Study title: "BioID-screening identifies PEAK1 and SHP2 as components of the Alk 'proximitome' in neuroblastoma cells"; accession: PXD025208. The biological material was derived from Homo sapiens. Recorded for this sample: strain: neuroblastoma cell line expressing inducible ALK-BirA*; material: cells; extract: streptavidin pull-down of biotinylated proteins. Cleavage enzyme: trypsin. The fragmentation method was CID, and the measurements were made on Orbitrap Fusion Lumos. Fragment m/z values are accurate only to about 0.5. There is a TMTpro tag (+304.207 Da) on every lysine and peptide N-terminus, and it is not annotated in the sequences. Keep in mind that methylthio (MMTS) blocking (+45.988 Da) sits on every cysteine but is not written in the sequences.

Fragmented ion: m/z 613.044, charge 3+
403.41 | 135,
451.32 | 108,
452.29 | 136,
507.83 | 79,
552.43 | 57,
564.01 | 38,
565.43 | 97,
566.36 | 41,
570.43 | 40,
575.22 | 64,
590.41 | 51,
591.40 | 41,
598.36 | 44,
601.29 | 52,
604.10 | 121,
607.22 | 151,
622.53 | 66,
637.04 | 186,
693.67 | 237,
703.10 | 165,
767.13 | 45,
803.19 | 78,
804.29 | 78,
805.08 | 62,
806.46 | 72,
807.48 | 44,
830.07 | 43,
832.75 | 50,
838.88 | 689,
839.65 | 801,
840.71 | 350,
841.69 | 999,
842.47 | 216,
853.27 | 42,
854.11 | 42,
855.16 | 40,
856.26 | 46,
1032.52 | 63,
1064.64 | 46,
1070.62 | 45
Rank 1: FIGPSPEVVRK - very high, 99%
Chemical formula: C73[13C]14H143N17[15N]4O21
Theoretical neutral mass: 1836.1118 Da
Bonds covered: 6 of 10
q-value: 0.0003
Measured neutral mass: 1836.110 Da
Ions assigned: 403.41 y4^2, 451.32 y1, 452.29 b1 or b6^2, 565.43 b2, 590.41 y2-NH3, 622.53 b3, 637.04 y9^2, 693.67 y10^2, 806.46 b5, 807.48 b5 M+1, 1032.52 b7